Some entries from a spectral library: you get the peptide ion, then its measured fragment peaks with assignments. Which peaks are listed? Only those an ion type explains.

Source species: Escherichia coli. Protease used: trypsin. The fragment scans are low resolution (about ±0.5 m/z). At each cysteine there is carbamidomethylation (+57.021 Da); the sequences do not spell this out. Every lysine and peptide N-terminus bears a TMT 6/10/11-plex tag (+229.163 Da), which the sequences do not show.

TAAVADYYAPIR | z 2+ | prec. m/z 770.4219
303.2	3	a1
331.3	9	b1
368.3	10	y3-NH3
374.2	2	a2
384.3	2	b2-H2O
385.3	5	y3
402.3	12	b2
439.4	3	y4-NH3
445.4	3	a3
456.3	4	y4
473.3	23	b3
544.3	3	a4
572.4	18	b4
573.4	1	b4 isotope
619.4	4	y5
643.4	9	b5
758.4	74	b6
759.6	6	b6 isotope
761.4	21	precursor-H2O++
782.5	100	y6
897.6	9	y7
921.5	10	b7
968.6	21	y8
1067.6	15	y9
1084.7	12	b8
1138.6	13	y10
1155.7	22	b9
1209.6	15	y11
1210.6	2	y11 isotope
1365.7	5	b11
ID confidence: 99%

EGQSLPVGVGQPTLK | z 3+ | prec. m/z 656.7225
344.2	37	y4++
376.2	29	y1
377.2	4	y1 isotope
436.8	4	y6++
470.9	5	b7++
486.3	5	y7++
489.3	13	y2
499.4	26	b8++
515.0	18	y8++
548.9	82	b9++
590.3	13	y3
612.9	20	y10++
641.4	18	b11++
687.4	100	y4
688.3	16	y4 isotope
726.4	8	b5-H2O
740.4	4	b13++
744.5	53	b5
745.4	13	b5 isotope
815.5	7	y5
872.5	17	y6
873.4	4	y6 isotope
940.5	15	b7
1096.6	9	b9
1097.5	5	b9 isotope
1153.6	8	b10
1154.6	7	b10 isotope
1281.6	20	b11
1282.8	7	b11 isotope
ID confidence: 99%

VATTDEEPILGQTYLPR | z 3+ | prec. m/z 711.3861
272.1	58	y2
385.3	69	y3
527.8	7	b8-H2O++
536.8	47	b8++
548.1	27	y4
579.4	46	y10++
584.3	9	b4-H2O or b9-H2O++
593.2	50	b9++
649.7	83	b10++
777.2	15	y6
793.0	47	b13++
834.5	78	y7
835.5	20	y7 isotope
865.4	100	b14-H2O++
874.4	38	b14++
922.0	20	b15-H2O++
930.9	61	b15++
947.3	12	y8 or a7
975.4	73	b7
976.4	9	b7 isotope
1060.6	3	y9
1185.6	6	b9
1298.5	4	b10
1355.6	2	b11
ID confidence: 99%